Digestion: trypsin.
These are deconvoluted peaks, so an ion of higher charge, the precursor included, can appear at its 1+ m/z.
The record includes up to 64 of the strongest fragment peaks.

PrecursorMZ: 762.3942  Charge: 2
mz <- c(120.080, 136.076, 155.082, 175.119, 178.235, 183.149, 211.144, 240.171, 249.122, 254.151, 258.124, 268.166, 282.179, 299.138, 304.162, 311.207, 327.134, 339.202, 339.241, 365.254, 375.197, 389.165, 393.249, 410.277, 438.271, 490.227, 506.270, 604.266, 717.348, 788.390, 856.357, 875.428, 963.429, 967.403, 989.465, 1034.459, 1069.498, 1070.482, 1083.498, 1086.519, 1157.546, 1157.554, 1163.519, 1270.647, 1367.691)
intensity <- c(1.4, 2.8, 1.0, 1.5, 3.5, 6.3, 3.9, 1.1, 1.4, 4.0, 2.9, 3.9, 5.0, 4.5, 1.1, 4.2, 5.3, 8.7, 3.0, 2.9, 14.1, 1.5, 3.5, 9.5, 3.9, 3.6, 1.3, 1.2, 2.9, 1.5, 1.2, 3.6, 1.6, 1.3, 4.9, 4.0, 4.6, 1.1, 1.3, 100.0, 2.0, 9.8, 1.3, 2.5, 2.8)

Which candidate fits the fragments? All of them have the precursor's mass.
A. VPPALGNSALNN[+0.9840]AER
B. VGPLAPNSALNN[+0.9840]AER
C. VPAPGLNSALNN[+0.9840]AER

B
Matched b and y ions by option: 9 for A, 15 for B and 10 for C.

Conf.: almost certain
Peaks accounted for:
mz,ion
175.119,y1 +R
304.162,y2 +E
375.197,y3 +A
490.227,y4 +N[+0.9840]
604.266,y5 +N
717.348,y6 +L
788.390,y7 +A
875.428,y8 +S
989.465,y9 +N
1086.519,y10 +P
1157.554,y11 +A
1270.647,y12 +L
1367.691,y13 +P
254.151,b3 +VGP
438.271,b5 +LA
1069.498,y10-NH3
410.277,a5
155.082,int GP
183.149,int PL-CO
211.144,int PL
268.166,int GPL
282.179,int PLA
339.202,int GPLA